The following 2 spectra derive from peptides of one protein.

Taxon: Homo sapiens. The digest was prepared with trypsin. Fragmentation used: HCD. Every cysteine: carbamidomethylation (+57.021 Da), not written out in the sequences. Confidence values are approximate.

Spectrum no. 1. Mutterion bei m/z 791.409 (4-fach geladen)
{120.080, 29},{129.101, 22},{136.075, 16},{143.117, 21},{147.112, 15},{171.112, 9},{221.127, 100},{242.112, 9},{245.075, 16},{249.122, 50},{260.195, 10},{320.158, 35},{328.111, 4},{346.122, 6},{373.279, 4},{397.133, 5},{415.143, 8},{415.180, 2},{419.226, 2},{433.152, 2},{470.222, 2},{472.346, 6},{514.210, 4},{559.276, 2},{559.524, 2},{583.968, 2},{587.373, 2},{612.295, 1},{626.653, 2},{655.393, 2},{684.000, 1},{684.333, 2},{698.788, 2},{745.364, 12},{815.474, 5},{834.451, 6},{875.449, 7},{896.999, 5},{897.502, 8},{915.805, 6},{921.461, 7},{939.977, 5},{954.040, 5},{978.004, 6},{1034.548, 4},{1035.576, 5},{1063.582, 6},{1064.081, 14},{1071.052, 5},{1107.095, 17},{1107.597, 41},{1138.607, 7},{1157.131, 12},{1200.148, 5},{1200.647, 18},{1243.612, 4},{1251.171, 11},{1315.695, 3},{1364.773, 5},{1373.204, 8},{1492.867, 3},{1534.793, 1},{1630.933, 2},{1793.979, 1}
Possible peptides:
1. TFAVDETSVSGYIYHKLLGHEVEDVIIK 99%
Peak identities:
- immonium F, 120.080
- y1-H2O+, 129.101
- immonium Y, 136.075
- int. AV-CO, 143.117
- y1+, 147.112
- int. AV, 171.112
- a2+, 221.127
- int. DE, 245.075
- b2+, 249.122
- y2+, 260.195
- b3+, 320.158
- int. DET-H2O, 328.111
- int. DET, 346.122
- y3+, 373.279
- int. AVDE, 415.180
- b4+, 419.226
- int. DETS, 433.152
- y4+, 472.346
- y5+, 587.373
- y15++, 896.999
- y15++ isotope, 897.502
- y18++, 1063.582
- y18++ isotope, 1064.081
- y19++, 1107.095
- y19++ isotope, 1107.597
- y10+, 1138.607
- y21++, 1200.148
- y12+, 1364.773
- y13+, 1492.867

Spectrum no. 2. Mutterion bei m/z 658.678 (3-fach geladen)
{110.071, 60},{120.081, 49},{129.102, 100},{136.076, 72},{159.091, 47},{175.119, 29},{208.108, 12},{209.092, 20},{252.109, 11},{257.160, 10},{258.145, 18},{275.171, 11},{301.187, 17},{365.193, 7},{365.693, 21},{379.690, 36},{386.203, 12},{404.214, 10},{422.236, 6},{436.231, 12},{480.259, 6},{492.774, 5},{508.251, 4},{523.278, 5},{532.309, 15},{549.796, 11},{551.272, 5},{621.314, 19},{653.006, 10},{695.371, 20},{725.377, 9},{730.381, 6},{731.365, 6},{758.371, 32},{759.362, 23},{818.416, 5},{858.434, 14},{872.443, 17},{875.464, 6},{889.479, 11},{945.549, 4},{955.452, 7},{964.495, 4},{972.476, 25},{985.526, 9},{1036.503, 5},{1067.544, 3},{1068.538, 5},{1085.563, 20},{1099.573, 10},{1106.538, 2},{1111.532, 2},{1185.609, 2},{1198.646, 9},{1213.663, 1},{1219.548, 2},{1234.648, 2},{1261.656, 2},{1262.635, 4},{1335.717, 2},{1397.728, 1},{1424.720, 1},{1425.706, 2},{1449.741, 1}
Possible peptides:
1. QPLWNHLLNYYKEQK 99%
Peak identities:
- immonium H, 110.071
- y1-H2O+, 129.102
- immonium Y, 136.076
- immonium W, 159.091
- b2-H2O+, 208.108
- b2-NH3+, 209.092
- int. NH, 252.109
- y2-H2O+, 257.160
- y2-NH3+, 258.145
- y2+, 275.171
- int. NHL, 365.193
- b6-H2O++, 379.690
- y3-H2O+, 386.203
- y3+, 404.214
- b7-H2O++, 436.231
- b8-H2O++, 492.774
- b4-NH3+, 508.251
- y4+, 532.309
- b9-H2O++, 549.796
- int. LWNH, 551.272
- b5-H2O+, 621.314
- precursor-NH3+++, 653.006
- y5+, 695.371
- y11++, 725.377
- b6-H2O+, 758.371
- b6-NH3+, 759.362
- y12++, 818.416
- y6+, 858.434
- b7-NH3+, 872.443
- y7-NH3+, 955.452
- y7+, 972.476
- b8-NH3+, 985.526
- y8-H2O+, 1067.544
- y8-NH3+, 1068.538
- y8+, 1085.563
- b9-NH3+, 1099.573
- y9+, 1198.646
- b10-H2O+, 1261.656
- b10-NH3+, 1262.635
- b11-H2O+, 1424.720
- b11-NH3+, 1425.706
- y11+, 1449.741

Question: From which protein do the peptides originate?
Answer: Regulator of nonsense transcripts 1 (UPF1, Q92900).

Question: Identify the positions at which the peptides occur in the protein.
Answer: TFAVDETSVSGYIYHKLLGHEVEDVIIK (440-467), QPLWNHLLNYYKEQK (893-907).

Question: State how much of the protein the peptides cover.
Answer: The coverage comes to 43 of 1129 residues, or 4%.